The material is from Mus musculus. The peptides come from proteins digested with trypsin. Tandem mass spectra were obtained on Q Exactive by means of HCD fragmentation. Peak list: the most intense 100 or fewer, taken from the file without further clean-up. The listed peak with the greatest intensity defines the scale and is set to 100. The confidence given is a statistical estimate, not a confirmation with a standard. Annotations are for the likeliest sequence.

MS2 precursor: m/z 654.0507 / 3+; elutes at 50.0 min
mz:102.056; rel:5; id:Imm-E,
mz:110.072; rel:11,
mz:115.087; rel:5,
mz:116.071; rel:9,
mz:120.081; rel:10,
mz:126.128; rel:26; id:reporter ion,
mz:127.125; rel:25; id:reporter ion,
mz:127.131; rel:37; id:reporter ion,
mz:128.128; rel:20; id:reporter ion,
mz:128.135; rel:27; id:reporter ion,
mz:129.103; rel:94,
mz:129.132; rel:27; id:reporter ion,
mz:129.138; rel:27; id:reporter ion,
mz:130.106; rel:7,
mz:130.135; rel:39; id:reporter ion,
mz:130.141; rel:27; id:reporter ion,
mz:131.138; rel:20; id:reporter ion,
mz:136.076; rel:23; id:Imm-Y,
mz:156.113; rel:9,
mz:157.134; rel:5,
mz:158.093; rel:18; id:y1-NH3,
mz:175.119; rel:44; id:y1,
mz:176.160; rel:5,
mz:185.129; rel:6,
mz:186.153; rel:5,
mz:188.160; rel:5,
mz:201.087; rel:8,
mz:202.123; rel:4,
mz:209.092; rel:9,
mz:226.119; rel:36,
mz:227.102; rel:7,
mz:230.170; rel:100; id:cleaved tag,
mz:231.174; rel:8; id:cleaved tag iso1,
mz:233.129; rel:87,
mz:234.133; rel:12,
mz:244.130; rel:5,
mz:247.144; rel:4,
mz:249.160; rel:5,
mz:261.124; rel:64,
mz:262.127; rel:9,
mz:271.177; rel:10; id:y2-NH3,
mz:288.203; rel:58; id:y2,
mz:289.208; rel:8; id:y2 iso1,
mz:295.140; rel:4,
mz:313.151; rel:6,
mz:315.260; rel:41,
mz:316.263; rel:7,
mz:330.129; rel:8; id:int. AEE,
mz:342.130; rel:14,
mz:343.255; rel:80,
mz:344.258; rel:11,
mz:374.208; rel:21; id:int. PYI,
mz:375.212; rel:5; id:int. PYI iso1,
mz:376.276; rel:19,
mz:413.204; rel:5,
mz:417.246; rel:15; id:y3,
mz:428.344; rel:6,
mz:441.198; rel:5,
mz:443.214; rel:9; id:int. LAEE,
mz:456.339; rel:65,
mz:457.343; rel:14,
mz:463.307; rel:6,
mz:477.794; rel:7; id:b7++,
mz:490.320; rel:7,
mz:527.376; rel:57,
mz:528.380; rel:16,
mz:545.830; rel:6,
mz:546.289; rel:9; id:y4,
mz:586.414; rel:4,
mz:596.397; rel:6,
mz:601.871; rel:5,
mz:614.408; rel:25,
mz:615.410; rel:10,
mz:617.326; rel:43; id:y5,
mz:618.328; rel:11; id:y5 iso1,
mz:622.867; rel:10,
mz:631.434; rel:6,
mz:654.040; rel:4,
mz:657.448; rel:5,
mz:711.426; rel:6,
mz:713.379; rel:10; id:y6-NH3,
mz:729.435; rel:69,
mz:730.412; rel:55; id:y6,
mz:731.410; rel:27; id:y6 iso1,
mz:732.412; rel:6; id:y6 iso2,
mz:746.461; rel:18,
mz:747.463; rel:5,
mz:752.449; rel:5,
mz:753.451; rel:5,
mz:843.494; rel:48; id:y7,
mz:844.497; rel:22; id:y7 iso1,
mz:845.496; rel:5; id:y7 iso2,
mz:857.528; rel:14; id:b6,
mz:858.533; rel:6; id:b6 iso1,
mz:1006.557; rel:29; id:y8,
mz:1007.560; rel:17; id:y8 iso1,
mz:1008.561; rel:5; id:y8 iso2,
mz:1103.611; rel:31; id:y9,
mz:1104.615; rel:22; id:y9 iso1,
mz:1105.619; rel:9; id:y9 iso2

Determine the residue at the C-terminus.
R, that is, arginine.

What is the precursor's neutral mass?
1959.130 Da, where the mass equals 3 times (m/z − 1.00728).

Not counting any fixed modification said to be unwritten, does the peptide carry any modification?
Yes, the peptide bears a TMT 6/10/11-plex tag on K6.

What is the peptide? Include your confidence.
ILASDK(+229.16)PYILAEELR
Match confidence: firm, 99%

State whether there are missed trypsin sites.
None present.

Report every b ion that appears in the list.
b6 and b7.

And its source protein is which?
Alpha-actinin-2 (Actn2, Q9JI91), residues 837 to 851.